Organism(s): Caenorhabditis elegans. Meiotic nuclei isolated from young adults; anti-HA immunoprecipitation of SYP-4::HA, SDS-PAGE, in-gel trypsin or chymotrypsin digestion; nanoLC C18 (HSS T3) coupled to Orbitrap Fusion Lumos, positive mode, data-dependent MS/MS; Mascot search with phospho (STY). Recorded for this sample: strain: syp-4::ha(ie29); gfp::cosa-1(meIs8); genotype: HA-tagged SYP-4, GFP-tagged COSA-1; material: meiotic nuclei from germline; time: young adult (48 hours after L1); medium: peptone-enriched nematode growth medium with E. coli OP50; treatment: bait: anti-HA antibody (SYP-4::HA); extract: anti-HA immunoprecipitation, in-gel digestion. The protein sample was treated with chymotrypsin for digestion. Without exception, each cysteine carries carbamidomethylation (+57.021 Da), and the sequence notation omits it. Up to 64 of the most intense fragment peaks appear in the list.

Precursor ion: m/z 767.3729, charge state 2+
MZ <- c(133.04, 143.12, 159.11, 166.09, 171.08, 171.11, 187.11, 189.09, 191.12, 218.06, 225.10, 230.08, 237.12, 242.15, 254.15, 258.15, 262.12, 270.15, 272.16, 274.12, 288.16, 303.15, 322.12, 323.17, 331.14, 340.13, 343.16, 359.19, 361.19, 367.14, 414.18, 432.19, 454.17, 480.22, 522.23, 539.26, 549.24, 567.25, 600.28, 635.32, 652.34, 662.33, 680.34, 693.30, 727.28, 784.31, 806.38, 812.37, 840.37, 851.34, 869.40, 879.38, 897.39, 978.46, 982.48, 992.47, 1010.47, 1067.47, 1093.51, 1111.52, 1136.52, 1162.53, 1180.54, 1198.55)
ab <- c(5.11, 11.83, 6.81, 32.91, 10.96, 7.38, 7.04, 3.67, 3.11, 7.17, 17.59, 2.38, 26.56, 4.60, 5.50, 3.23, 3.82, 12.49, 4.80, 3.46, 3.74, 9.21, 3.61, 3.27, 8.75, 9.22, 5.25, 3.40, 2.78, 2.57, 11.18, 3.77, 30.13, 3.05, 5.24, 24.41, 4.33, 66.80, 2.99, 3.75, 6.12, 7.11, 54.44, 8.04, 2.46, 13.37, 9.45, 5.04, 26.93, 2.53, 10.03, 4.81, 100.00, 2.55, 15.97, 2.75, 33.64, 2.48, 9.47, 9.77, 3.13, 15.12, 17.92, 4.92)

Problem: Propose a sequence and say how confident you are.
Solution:
1. SHDNIICGITSVAF, probability 0.99

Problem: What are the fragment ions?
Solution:
133.04	immonium C(cam)
143.12	GI-CO internal
159.11	SV-CO internal
166.09	y1
171.08	TS-H2O internal
171.11	GI internal
187.11	SV internal
189.09	TS internal
218.06	CG internal
225.10	b2
230.08	DN internal
237.12	y2
254.15	GIT-H2O internal
258.15	SVA internal
270.15	TSV-H2O internal
272.16	GIT internal
274.12	IC internal
288.16	TSV internal
322.12	b3-H2O
331.14	ICG internal
340.13	b3
343.16	DNI internal
359.19	GITS internal
367.14	HDN internal
432.19	CGIT internal
454.17	b4
480.22	HDNI internal
539.26	a5
549.24	b5-H2O
567.25	b5
652.34	a6
662.33	b6-H2O
680.34	b6
812.37	a7
840.37	b7
869.40	a8
879.38	b8-H2O
897.39	b8
982.48	a9
992.47	b9-H2O
1010.47	b9
1093.51	b10-H2O
1111.52	b10
1180.54	b11-H2O
1198.55	b11